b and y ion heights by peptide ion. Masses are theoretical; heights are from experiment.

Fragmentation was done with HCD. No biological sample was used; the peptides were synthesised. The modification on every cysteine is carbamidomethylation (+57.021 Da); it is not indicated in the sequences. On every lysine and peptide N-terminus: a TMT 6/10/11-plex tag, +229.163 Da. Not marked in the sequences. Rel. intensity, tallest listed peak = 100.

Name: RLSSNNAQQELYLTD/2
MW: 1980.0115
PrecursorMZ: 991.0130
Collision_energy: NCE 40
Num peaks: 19
134.045 2 y1
235.092 15 y2
386.271 8 b1
486.775 18 b7++
499.355 2 b2
550.804 48 b8++
586.387 2 b3
614.833 69 b9++
673.419 2 b4
679.355 100 b10++
735.897 14 b11++
787.462 5 b5
817.428 2 b12++
901.505 10 b6
972.542 13 b7
1100.601 21 b8
1228.660 4 b9
1357.702 14 b10
1470.786 2 b11

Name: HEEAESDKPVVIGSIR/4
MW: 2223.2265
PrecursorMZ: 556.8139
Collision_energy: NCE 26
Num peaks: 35
175.119 3 y1
248.639 4 b2++
273.174 7 y5++
313.161 33 b3++
322.708 3 y6++
348.679 34 b4++
367.229 9 b1
375.235 4 y3
413.201 43 b5++
420.769 33 y8++
432.257 49 y4
456.717 10 b6++
462.242 97 b8+++
494.593 24 b9+++
496.272 6 b2
514.230 16 b7++
527.616 27 b10+++
545.341 51 y5
560.638 13 b11+++
598.333 3 b12+++
599.398 18 y9++
625.314 10 b3
644.409 45 y6
656.911 16 y10++
692.859 100 b8++
696.351 10 b4
700.427 48 y11++
743.477 9 y7
764.948 24 y12++
790.920 19 b10++
800.467 19 y13++
825.394 6 b5
840.530 37 y8
864.988 3 y14++
1027.453 4 b7

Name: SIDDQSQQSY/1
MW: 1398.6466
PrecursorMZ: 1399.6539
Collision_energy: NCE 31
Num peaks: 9
317.202 16 b1
430.286 16 b2
545.313 48 b3
660.340 100 b4
788.399 42 b5
875.431 32 b6
1003.489 39 b7
1131.548 44 b8
1218.580 17 b9

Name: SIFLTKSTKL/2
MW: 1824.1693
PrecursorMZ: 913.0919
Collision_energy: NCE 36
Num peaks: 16
317.202 100 b1
430.286 75 b2
489.360 61 y2
568.376 28 y6++
577.355 77 b3
590.407 33 y3
677.440 49 y4
690.439 46 b4
698.452 37 y8++
754.994 35 y9++
847.545 77 b9++
1034.697 31 y5
1135.745 53 y6
1148.744 21 b6
1248.829 30 y7
1395.898 45 y8

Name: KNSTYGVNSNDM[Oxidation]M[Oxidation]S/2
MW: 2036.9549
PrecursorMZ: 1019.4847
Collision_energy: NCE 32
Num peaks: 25
253.085 10 y2
400.121 10 y3
515.148 5 y4
587.428 10 b1
604.856 13 b7++
629.191 3 y5
661.877 15 b8++
701.471 6 b2
705.393 8 b9++
716.223 3 y6
762.415 17 b10++
788.503 5 b3
819.928 100 b11++
830.266 3 y7
889.551 12 b4
893.446 25 b12++
966.963 5 b13++
986.355 2 y9
1052.614 14 b5
1109.635 14 b6
1208.704 20 b7
1322.747 14 b8
1409.779 4 b9
1523.822 5 b10
1638.849 4 b11

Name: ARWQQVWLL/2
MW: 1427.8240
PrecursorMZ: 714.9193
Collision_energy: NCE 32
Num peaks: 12
245.186 10 y2
386.227 4 b4++
431.265 2 y3
450.256 18 b5++
457.308 4 b2
499.790 48 b6++
592.830 100 b7++
649.372 74 b8++
771.446 2 b4
899.505 4 b5
998.573 16 b6
1184.653 10 b7

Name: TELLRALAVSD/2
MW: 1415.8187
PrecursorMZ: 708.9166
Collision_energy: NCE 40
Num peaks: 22
134.045 13 y1
221.077 73 y2
320.145 9 y3
331.218 30 b1
421.768 71 b5++
457.287 24 b6++
460.260 60 b2
513.829 51 b7++
549.348 100 b8++
573.345 87 b3
598.882 48 b9++
642.398 37 b10++
686.429 45 b4
731.405 9 y7
842.530 9 b5
844.489 11 y8
913.567 5 b6
957.573 26 y9
1026.651 6 b7
1086.615 20 y10
1097.688 13 b8
1196.756 2 b9

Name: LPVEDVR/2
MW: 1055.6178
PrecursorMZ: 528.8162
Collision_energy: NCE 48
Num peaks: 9
175.119 44 y1
274.187 100 y2
343.254 30 b1
389.214 3 y3
440.307 3 b2
539.375 5 b3
668.418 3 b4
714.378 6 y6
783.445 6 b5

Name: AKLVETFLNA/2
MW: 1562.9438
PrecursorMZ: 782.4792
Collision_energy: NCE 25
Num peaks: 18
204.098 6 y2
301.207 1 b1
317.182 4 y3
464.250 2 y4
500.334 8 b5++
550.858 10 b6++
565.298 1 y5
624.392 46 b7++
658.465 1 b2
680.934 100 b8++
694.341 1 y6
737.955 73 b9++
771.549 2 b3
870.618 3 b4
999.660 3 b5
1100.708 3 b6
1247.776 3 b7
1360.860 4 b8

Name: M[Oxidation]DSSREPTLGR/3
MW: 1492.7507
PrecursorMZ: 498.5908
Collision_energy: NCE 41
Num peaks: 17
175.119 45 y1
232.140 14 y2
272.166 15 y5++
345.224 17 y3
377.206 4 b1
411.702 2 b5++
414.738 11 y7++
446.272 23 y4
458.254 12 y8++
492.233 5 b2
501.770 78 y9++
543.325 100 y5
559.283 31 y10++
575.274 3 b8++
579.265 3 b3
666.297 2 b4
672.367 26 y6

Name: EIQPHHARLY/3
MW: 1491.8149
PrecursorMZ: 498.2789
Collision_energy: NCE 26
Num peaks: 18
182.081 11 y1
330.185 36 y5++
359.213 6 b1
398.714 5 y6++
417.737 28 b5++
447.241 30 y7++
451.266 3 y3
472.297 20 b2
486.267 15 b6++
521.785 4 b7++
522.303 39 y4
599.836 2 b8++
600.355 79 b3
656.378 6 b9++
659.362 100 y5
796.421 18 y6
834.467 31 b5
893.474 21 y7